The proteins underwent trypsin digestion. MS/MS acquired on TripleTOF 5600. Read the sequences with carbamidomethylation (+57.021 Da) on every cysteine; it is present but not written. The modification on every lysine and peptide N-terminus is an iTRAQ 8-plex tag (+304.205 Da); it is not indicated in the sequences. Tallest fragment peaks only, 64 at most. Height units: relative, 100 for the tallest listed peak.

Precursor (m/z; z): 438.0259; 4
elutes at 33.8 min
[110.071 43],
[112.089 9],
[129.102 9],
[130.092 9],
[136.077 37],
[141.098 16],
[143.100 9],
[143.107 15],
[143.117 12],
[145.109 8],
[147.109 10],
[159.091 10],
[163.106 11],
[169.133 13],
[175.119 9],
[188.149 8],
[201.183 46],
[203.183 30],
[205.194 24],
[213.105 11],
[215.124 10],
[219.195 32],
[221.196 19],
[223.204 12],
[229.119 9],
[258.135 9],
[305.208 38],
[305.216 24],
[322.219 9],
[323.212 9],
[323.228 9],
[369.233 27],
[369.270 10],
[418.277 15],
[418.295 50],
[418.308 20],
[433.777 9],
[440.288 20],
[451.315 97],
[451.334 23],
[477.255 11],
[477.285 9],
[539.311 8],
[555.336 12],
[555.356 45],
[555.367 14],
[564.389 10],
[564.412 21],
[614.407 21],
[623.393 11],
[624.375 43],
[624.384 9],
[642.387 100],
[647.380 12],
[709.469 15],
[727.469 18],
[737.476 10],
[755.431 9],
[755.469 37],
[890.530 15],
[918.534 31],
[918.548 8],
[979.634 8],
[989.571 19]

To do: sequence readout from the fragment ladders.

The precursor, m/z 438.0259 with charge state 4+, has neutral mass 1748.074 Da.

b-ion ladder, read starting at the N-terminus, from a single proton (1.007):
b1 418.295: +417.288 = L/I with the terminal +304.21
b2 555.356: +137.061 = H
b3 642.387: +87.031 = S
b4 755.469: +113.082 = L/I
b5 918.534: +163.065 = Y
b6 989.571: +71.037 = A
From the last b ion to the whole peptide (MH+ - H2O): 741.50 = a gap, left open

Combined: LHSLYA[gap 741.50]. These steps give only the mass of each gap. Any L could be I.

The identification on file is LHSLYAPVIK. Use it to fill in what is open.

PVIK(+304.21) weighs 741.506, for the gap of 741.50.
Total: 1748.081 Da calculated, 1748.074 Da from the precursor.

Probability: 0.99
Fragment ions: 642.387 = b3 | 451.315 = y1 | 418.295 = b1 | 555.356 = b2 | 624.375 = b3-H2O | 110.071 = H immonium | 755.469 = b4 | 136.077 = Y immonium | 918.534 = b5 | 369.233 = b4-H2O++ | 989.571 = b6